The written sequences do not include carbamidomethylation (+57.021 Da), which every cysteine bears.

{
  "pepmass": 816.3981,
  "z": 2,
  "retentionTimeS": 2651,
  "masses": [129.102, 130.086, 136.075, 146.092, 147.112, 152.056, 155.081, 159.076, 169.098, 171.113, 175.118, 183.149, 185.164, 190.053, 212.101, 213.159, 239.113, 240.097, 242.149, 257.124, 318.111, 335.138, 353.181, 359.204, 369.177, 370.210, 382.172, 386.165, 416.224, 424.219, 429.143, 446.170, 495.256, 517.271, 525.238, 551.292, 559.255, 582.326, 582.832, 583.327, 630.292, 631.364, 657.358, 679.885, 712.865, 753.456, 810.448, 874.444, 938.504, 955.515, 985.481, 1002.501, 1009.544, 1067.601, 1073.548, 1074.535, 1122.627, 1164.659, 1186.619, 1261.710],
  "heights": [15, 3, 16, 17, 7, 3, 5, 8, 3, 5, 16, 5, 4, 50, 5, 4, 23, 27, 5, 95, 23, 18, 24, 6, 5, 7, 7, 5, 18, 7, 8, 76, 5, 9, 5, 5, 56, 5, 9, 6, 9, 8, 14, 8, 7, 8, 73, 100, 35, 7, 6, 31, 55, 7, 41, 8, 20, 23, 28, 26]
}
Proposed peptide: [+42.0106]-M[+15.9949]QQLAQPLM[+15.9949]TGPSR (99%)
Modified residues: acetylation on the N-terminus, oxidation on M1 and oxidation on M9 | Elemental formula: C67H114N20O23S2 | Cleavages seen: 10 of 13 | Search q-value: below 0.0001 | From protein: Vacuolar iron transporter 1.1 (PANT1444_LOCUS15233, A0A7S0F192) | Location: 1-14 | Species: Phaeocystis antarctica | Neutral mass: 1630.782 Da | Stretches of unproven order: P7-M9, P12-S13
Fragment matches:
175.118,y1
359.204,y3
416.224,y4
517.271,y5
874.444,y8
1002.501,y9
1073.548,y10
1186.619,y11
190.053,b1
318.111,b2
446.170,b3
559.255,b4
630.292,b5
810.448,y8-CH4SO
938.504,y9-CH4SO
985.481,y9-NH3
1009.544,y10-CH4SO
1122.627,y11-CH4SO
712.865,y13-H2O++
382.172,b3-CH4SO
429.143,b3-NH3
495.256,b4-CH4SO
155.081,GP internal
159.076,TG internal
242.149,QL internal
257.124,QQ internal
370.210,QQL internal

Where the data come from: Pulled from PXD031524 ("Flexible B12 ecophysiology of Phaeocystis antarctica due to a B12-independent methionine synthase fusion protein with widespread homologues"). This one is from Phaeocystis antarctica. Digestion enzyme: trypsin. Spectra from Q Exactive.